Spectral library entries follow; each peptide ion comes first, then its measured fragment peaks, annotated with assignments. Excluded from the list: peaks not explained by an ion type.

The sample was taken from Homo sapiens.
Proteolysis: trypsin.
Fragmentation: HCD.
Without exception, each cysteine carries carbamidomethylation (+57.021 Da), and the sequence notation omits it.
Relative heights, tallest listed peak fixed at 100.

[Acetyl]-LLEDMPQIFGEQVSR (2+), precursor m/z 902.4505
156.104	1	b1+
175.119	4	y1+
226.118	16	internal PQ
243.134	8	internal LE
262.151	7	y2+
269.186	30	b2+
339.203	8	internal PQI
358.160	67	internal LED
361.220	7	y3+
398.229	9	b3+
489.279	13	y4+
513.256	26	b4+
580.809	10	y10++
618.325	3	y5+
644.295	4	b5+
646.320	3	y11++
675.340	27	y6+
822.407	34	y7+
935.492	16	y8+
1143.593	3	y10-NH3+
1160.604	100	y10+
1291.638	9	y11+
1406.682	9	y12+
Probability correct: 0.99

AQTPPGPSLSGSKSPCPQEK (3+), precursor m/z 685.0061
155.081	2	internal PG
171.112	8	internal TP-CO
172.108	2	a2+
181.097	5	internal TP-H2O
183.076	17	b2-NH3+
199.107	5	internal TP
200.103	43	b2+
212.103	1	internal QT-H2O
230.113	1	internal QT
252.133	2	internal PPG
276.155	2	y2+
283.139	2	b3-H2O+
284.123	6	b3-NH3+
301.150	18	b3+
355.160	2	internal PQE
379.678	3	y6++
423.193	2	y7++
501.266	11	y4+
584.956	35	y17+++
618.639	2	y18+++
618.973	2	y18+++ isotope
679.001	3	p-H2O+++
751.367	5	y14++
758.348	14	y6+
779.878	10	y15++
819.399	2	y16-H2O++
828.405	51	y16++
845.380	9	y7+
867.926	4	y17-H2O++
868.426	6	y17-NH3++
876.931	100	y17++
927.454	24	y18++
973.472	1	y8+
1117.528	2	y10+
1204.561	3	y11+
1558.748	2	y15+
1655.803	5	y16+
Probability correct: 0.99

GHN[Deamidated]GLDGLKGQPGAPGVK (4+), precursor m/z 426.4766
101.071	7	Q immonium
110.072	76	H immonium
127.087	9	internal PG-CO
129.102	100	y1-H2O+
130.086	23	y1-NH3+
147.113	35	y1+
155.081	57	internal PG
167.093	24	a2+
195.088	49	b2+
200.631	25	y4++
226.118	9	internal QP
246.181	10	y2+
254.149	20	internal PGV
303.202	22	y3+
310.114	6	b3+
313.186	9	y7++
367.134	5	b4+
400.255	71	y4+
471.295	7	y5+
480.218	9	b5+
528.314	12	y6+
531.255	7	b11-NH3++
539.767	12	b11++
595.247	7	b6+
625.366	10	y7+
652.268	8	b7+
737.356	8	a8+
747.338	6	b8-H2O+
765.352	19	b8+
Probability correct: 0.99